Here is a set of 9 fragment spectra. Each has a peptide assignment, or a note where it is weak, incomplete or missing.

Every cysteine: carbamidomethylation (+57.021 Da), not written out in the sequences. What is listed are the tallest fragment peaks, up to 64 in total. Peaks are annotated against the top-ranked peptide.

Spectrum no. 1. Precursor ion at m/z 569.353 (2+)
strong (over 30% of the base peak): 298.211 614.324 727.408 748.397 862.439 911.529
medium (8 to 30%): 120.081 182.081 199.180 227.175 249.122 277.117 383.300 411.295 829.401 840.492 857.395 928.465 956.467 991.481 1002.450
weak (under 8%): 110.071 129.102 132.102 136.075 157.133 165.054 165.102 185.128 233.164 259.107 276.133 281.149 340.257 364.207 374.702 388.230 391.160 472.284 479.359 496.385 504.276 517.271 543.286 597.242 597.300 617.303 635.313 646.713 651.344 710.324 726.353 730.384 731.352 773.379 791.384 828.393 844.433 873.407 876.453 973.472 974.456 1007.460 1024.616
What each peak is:
ion	m/z
y4	388.230
y5	517.271
y6	614.324
y7	727.408
y7²⁺	364.207
y8	840.492
y9	911.529
y10	1024.616
b2	227.175
b3	298.211
b4	411.295
y6-NH3	597.300
a2	199.180
a4	383.300
int LA-CO	157.133
int LA	185.128
Candidate sequences: {"LLAILPEAARA": "99%"}

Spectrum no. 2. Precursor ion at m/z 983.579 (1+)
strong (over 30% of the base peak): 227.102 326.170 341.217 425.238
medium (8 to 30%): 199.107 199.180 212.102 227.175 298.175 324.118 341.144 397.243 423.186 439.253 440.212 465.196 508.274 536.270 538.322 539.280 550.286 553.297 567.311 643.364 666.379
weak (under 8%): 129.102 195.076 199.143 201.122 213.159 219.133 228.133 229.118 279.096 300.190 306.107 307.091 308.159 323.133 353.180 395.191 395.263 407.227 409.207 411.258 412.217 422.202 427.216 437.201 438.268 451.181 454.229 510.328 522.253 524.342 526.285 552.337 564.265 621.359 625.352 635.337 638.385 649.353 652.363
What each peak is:
ion	m/z
y2	219.133
y6	643.364
b2	227.175
b3	341.217
b4	438.268
b5	567.311
b6	666.379
y2-H2O	201.122
y3-H2O	300.190
y6-H2O	625.352
b5-NH3	550.286
b6-NH3	649.353
a2	199.180
a6	638.385
Candidate sequences: {"ILNPEVVTV": "95%"}

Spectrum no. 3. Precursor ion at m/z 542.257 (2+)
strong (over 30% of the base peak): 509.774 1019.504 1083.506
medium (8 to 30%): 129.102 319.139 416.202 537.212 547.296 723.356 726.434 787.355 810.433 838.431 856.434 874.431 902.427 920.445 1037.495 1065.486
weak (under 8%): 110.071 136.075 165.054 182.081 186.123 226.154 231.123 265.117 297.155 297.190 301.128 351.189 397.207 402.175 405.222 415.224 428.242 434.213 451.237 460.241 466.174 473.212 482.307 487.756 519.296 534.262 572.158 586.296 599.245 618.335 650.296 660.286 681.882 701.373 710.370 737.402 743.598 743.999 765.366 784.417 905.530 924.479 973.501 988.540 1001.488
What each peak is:
ion	m/z
y1	182.081
y2	319.139
y3	466.174
y4	537.212
y5	650.296
y6	787.355
b3	297.155
b4	434.213
b5	547.296
b6	618.335
b7	765.366
b8	902.427
y2-H2O	301.128
y3-CH4SO	402.175
y4-CH4SO	473.212
y5-CH4SO	586.296
y6-CH4SO	723.356
b4-H2O	416.202
b7-CH4SO	701.373
b8-CH4SO	838.431
a8	874.431
p	1083.506
Imm-H	110.071
Imm-Y	136.075
Candidate sequences: {"[Gln->pyro-Glu]-QGKHIAM[Oxidation]HY": "98%"}

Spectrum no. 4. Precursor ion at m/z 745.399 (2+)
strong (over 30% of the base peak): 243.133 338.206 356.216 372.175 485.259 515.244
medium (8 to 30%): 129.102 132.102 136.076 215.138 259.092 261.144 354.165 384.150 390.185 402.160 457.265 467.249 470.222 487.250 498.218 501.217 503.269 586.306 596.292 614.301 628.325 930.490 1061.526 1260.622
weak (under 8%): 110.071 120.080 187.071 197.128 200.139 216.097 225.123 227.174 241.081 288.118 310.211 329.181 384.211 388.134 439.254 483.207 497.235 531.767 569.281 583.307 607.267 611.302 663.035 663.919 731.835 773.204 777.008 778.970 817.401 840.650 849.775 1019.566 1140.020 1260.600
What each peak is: nothing assigned
Candidate sequences: none found

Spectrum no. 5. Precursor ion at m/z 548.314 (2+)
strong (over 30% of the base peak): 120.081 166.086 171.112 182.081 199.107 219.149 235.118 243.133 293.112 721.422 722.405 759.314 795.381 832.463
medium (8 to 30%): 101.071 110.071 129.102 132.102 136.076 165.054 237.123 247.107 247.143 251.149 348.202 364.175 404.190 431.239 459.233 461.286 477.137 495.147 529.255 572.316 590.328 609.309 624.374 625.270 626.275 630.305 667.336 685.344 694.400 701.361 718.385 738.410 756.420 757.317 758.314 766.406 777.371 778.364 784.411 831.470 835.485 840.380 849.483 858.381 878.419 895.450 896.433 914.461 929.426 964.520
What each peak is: nothing assigned
Candidate sequences: none found

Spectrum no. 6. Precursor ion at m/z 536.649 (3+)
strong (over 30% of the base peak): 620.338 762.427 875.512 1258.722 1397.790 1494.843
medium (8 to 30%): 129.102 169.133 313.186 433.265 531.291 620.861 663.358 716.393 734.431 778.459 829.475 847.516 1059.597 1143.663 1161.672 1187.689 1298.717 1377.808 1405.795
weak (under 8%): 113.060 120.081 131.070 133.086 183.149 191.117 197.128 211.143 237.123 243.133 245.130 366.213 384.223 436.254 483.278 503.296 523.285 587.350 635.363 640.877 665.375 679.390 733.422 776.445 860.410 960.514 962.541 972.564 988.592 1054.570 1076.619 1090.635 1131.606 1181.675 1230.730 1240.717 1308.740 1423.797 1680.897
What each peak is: nothing assigned
Candidate sequences: none found

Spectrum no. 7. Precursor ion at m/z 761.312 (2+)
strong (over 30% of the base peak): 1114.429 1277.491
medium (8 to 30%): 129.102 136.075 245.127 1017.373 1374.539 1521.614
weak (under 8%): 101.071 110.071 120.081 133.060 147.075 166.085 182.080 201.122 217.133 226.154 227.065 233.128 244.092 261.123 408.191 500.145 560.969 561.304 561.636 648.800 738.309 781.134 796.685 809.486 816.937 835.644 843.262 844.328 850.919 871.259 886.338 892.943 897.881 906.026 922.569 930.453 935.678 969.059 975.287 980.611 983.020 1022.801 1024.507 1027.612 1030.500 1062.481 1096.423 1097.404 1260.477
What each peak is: nothing assigned
Candidate sequences: no confident match

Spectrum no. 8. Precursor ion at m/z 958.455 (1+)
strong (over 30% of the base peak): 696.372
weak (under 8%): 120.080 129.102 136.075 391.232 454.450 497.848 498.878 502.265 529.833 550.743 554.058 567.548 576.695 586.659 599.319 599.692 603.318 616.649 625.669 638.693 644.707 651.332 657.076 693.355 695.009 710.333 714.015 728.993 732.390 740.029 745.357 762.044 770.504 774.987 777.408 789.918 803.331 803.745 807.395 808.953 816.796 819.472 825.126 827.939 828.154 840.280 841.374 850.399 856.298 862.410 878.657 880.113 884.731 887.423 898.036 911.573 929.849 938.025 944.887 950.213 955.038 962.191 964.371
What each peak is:
ion	m/z
y5	502.265
y6	599.319
y7	696.372
b7	710.333
b8	841.374
int PPPV	391.232
Candidate sequences: {"MMPPPVGMV": "85%"}

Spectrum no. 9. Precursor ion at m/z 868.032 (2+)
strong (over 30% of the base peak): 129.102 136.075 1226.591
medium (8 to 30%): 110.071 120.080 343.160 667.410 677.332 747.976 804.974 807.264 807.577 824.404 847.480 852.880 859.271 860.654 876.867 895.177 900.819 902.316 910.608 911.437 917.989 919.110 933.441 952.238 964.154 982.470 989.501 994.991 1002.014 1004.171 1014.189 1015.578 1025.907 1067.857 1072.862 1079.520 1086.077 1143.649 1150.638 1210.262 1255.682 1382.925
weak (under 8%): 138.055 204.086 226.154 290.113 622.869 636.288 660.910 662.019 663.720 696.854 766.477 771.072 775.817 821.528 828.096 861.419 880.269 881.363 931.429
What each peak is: nothing assigned
Candidate sequences: no peptide assigned

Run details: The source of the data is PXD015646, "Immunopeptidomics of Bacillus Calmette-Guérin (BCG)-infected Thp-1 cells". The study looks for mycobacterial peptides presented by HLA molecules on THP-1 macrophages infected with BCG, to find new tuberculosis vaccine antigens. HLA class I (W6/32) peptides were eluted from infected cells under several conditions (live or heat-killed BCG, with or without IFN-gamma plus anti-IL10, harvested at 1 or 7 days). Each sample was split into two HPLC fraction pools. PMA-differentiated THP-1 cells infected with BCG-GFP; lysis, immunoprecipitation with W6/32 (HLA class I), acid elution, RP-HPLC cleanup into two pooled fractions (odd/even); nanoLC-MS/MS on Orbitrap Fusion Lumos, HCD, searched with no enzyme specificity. No digest: the peptides were measured without adding a protease. Acquisition was done on Orbitrap Fusion Lumos.